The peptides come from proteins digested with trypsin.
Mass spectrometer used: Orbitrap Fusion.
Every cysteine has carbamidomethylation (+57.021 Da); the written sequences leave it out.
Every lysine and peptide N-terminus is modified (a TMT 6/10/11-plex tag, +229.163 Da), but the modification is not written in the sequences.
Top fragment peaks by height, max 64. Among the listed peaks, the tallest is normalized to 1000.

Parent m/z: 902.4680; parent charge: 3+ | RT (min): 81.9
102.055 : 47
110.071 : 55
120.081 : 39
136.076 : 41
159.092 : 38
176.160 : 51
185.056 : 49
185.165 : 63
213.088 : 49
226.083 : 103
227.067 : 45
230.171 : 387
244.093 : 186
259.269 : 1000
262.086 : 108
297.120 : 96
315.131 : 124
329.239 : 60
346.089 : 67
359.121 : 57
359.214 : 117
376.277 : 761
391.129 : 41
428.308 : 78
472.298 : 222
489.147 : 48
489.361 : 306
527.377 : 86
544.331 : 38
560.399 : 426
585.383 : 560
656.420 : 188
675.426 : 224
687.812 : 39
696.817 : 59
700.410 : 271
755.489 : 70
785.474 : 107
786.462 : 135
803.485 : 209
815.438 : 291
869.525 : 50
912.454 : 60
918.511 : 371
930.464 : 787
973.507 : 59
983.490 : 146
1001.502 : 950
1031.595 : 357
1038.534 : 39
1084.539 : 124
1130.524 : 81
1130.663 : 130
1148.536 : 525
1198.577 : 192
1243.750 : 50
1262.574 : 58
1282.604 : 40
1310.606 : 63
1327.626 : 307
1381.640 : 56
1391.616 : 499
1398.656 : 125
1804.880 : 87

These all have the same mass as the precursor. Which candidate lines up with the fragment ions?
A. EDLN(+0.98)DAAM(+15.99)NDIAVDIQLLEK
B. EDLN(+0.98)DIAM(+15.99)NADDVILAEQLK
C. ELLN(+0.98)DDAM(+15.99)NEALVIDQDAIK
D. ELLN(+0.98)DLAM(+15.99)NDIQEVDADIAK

Option: C; peptide: ELLN(+0.98)DDAM(+15.99)NEALVIDQDAIK.

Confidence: firm
Identified fragments:
y1 376.277
y2 489.361
y3 560.399
y4 675.426
y5 803.485
y6 918.511
y7 1031.595
y8 1130.663
y9 1243.750
b1 359.214
b2 472.298
b3 585.383
b4 700.410
b5 815.438
b6 930.464
b7 1001.502
b8 1148.536
b9 1262.574
b10 1391.616
y5-H2O 785.474
y5-NH3 786.462
b6-H2O 912.454
b7-H2O 983.490
b8-CH4SO 1084.539
b8-H2O 1130.524
b9-CH4SO 1198.577
b10-CH4SO 1327.626
b11-CH4SO 1398.656
a7 973.507
int. NE-H2O 226.083
int. NE 244.093
int. M(+15.99)N 262.086
int. NEA-H2O 297.120
int. NEA 315.131
int. N(+0.98)DD 346.089
int. DQD 359.121
int. M(+15.99)NE 391.129
imm(E) 102.055
intact tag 230.171